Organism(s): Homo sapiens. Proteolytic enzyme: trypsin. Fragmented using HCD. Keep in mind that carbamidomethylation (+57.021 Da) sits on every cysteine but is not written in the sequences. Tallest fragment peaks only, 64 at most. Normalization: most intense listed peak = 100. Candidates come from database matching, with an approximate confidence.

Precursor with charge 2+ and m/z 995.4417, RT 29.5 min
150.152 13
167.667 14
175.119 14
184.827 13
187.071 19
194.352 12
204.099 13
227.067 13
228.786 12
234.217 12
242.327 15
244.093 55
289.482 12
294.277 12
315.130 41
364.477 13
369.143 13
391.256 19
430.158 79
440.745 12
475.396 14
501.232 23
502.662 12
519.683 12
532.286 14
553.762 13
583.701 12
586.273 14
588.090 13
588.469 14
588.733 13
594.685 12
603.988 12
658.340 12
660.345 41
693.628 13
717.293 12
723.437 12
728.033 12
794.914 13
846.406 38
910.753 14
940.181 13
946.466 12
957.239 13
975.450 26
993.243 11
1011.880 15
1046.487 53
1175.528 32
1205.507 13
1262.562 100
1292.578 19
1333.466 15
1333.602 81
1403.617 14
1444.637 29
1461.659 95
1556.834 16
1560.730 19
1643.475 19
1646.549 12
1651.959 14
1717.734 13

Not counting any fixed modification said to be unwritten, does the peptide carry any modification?
Yes. Mods: deamidation on Q9.

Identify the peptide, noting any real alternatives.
{"DAQDVQASQ(+0.98)AEADQQQTR": 0.99}

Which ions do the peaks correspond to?
- y1, 175.119
- y4, 532.286
- y5, 660.345
- y7, 846.406
- y8, 975.450
- y9, 1046.487
- y10, 1175.528
- y11, 1262.562
- y12, 1333.602
- y13, 1461.659
- y14, 1560.730
- b2, 187.071
- b3, 315.130
- b4, 430.158
- y13-NH3, 1444.637
- internal-QD, 244.093

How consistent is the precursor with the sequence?
Theoretical m/z 995.4409; mass error +0.8 ppm.

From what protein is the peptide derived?
Ribosome-binding protein 1 (RRBP1, Q9P2E9), residues 971 to 988.